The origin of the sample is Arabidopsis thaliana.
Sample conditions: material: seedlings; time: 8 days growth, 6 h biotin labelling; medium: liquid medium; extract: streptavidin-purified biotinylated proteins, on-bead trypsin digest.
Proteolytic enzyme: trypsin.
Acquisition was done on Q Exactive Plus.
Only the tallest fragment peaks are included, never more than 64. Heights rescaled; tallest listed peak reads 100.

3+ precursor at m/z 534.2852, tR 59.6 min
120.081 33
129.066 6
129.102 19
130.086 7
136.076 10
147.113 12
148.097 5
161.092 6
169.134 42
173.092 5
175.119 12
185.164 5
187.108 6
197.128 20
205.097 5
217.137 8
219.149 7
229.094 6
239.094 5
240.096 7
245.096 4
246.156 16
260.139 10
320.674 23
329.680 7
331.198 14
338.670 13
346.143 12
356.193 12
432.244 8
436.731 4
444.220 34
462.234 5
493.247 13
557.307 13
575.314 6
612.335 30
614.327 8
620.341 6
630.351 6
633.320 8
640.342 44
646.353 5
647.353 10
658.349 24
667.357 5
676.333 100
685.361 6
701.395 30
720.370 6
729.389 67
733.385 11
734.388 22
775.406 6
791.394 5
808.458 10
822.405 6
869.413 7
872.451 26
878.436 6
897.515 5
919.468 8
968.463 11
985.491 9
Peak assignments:
147.113,y1 +K
331.198,y3 +PS
432.244,y4 +T
676.333,y6 +PM(+15.99)
338.670,y6^2
775.406,y7 +V
872.451,y8 +P
436.731,y8^2
444.220,b4
557.307,b5 +I
658.349,b6 +T
329.680,b6^2
729.389,b7 +A
129.102,y1-18
130.086,y1-17
612.335,y6-64
808.458,y8-64
685.361,y13-18^2
640.342,b6-18
320.674,b6-18^2
356.193,b7-18^2
701.395,a7
169.134,int. PV-28
173.092,int. TA
197.128,int. PV
245.096,int. PM(+15.99)
346.143,int. PM(+15.99)T
Putative peptide: RGTEITAPVPM(+15.99)TPSK 0.99
Modified residues: oxidation on M11
Molecular formula: C68H117N19O23S
Share of listed intensity explained: 65%
Observed mass: 1599.834 Da
Order not fixed by the main ion series: R1-E4, P10-M11, P13-S14